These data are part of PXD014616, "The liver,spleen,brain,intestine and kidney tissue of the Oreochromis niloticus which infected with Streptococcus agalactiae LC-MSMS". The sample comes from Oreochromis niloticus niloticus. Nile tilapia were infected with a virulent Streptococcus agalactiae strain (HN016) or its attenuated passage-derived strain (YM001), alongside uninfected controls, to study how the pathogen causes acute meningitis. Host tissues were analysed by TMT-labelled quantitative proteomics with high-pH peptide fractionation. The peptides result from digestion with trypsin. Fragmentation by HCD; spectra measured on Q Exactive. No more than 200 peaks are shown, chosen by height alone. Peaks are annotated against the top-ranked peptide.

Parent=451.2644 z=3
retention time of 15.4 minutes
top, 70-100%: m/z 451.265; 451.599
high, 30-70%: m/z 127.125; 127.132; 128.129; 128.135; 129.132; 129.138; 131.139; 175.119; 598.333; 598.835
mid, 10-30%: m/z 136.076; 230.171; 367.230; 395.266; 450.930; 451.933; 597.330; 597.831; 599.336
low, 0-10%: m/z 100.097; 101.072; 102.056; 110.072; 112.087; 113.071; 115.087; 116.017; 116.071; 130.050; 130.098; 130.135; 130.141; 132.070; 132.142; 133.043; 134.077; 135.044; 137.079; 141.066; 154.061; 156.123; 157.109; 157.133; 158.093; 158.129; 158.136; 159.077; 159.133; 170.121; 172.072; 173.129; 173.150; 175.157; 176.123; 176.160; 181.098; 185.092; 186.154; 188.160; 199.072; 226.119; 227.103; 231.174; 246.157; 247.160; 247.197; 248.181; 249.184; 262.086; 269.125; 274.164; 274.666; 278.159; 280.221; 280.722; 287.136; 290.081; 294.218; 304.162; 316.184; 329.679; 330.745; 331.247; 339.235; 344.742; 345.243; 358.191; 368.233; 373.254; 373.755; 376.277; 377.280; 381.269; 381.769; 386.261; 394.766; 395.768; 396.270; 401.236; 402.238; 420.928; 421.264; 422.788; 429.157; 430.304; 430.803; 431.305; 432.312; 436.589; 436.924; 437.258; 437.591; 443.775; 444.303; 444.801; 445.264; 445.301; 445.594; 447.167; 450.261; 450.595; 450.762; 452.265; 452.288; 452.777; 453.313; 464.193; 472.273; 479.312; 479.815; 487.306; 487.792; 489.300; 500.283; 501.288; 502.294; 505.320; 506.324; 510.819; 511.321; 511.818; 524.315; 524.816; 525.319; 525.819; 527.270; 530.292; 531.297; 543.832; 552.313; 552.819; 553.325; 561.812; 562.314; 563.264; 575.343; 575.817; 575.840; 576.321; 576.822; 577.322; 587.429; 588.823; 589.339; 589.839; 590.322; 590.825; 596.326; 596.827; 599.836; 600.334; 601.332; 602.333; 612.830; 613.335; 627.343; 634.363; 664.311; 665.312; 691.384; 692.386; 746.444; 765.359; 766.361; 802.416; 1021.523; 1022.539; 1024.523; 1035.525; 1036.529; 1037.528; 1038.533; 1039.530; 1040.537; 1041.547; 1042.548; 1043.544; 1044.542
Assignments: y1 +R at 175.12, y2 +E at 304.16, y3 +C(cam) at 464.19, y4 +V at 563.26, y5 +T at 664.31, y6 +T at 765.36, b1 +(tmt)-K(tmt) at 587.43, b1 2+ at 294.22, b2 2+ +T at 344.74, b3 2+ +T at 395.27, b4 2+ +V at 444.80, b5 2+ +C(cam) at 524.82, b6 2+ +E at 589.34, y1-H2O at 157.11, y1-NH3 at 158.09, y2-NH3 at 287.14, y3-NH3 at 447.17, b3-H2O 2+ at 386.26, prec-H2O 3+ at 445.26, prec 3+ at 451.27, imm. E at 102.06, imm. R-NH3 at 112.09, imm. C(cam) at 133.04, intact tag at 230.17, tag reporter at 127.13, tag reporter at 127.13, tag reporter at 128.13, tag reporter at 128.14, tag reporter at 129.13, tag reporter at 129.14, tag reporter at 130.14, tag reporter at 130.14, tag reporter at 131.14, tag reporter isotope at 132.14, y1 isotope at 176.12, intact tag isotope at 231.17, b2 2+ isotope at 345.24, b3 2+ isotope at 395.77, b3 2+ 2nd isotope at 396.27, b4 2+ isotope at 445.30, prec-H2O 3+ isotope at 445.59, prec 3+ isotope at 451.60, prec 3+ 2nd isotope at 451.93, prec 3+ 3rd isotope at 452.27, b5 2+ isotope at 525.32, b5 2+ 2nd isotope at 525.82, b6 2+ isotope at 589.84, y5 isotope at 665.31, y6 isotope at 766.36
Best candidate: (tmt)-K(tmt)TTVC(cam)ER 99%
Modifications: a TMT 6/10/11-plex tag on the N-terminus, a TMT 6/10/11-plex tag on K1 and carbamidomethylation on C5; Formula: C51[13C]8H104N14[15N]2O17S; Monoisotopic mass: 1350.7695 Da; Error: +1.4 ppm; Backbone bonds with an ion: 6 of 6; Species: Oreochromis niloticus; Observed mass: 1350.771 Da